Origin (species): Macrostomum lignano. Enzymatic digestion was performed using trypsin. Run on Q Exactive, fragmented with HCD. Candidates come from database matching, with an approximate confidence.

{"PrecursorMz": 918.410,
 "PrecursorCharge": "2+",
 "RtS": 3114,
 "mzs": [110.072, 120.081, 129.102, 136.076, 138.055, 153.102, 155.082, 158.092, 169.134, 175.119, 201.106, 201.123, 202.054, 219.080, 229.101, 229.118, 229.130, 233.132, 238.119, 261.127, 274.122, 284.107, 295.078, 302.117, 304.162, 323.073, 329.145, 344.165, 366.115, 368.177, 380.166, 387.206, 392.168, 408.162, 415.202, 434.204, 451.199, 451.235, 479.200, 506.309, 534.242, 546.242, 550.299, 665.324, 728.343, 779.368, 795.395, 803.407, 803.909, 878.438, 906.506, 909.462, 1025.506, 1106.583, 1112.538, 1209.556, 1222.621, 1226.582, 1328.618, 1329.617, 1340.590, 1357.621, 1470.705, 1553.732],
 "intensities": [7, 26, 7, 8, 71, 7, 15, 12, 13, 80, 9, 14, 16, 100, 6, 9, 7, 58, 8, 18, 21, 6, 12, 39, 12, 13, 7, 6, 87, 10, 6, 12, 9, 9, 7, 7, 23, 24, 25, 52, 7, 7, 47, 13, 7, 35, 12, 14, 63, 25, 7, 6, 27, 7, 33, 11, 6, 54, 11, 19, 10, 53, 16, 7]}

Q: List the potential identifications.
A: AM(ox)M(ox)IMNSFVNDVFER
Confidence: secure, 99%
Other possibilities: none

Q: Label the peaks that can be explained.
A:
  120.081 immonium F
  155.082 b2-CH4SO
  158.092 y1-NH3
  175.119 y1
  219.080 b2
  233.132 internal-M(ox)I-CO
  261.127 internal-M(ox)I
  295.078 internal-M(ox)M(ox)
  302.117 b3-CH4SO
  304.162 y2
  329.145 internal-VND
  366.115 b3
  392.168 internal-M(ox)IM
  408.162 internal-M(ox)M(ox)I
  415.202 b4-CH4SO
  434.204 y3-NH3
  451.235 y3
  479.200 b4
  546.242 b5-CH4SO
  550.299 y4
  665.324 y5
  779.368 y6
  878.438 y7
  1025.506 y8
  1112.538 y9
  1209.556 y10-NH3
  1226.582 y10
  1340.590 y11-NH3
  1357.621 y11
  1470.705 y12

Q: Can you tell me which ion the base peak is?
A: m/z 219.080 is assigned as b2, that is, the first 2 residues (AM), charge 1+.

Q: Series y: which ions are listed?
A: y1, y2, y3, y4, y5, y6, y7, y8, y9, y10, y11 and y12.

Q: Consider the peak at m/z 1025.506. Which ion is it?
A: The identity of the m/z 1025.506 peak is y8: the last 8 residues (FVNDVFER), charge 1+.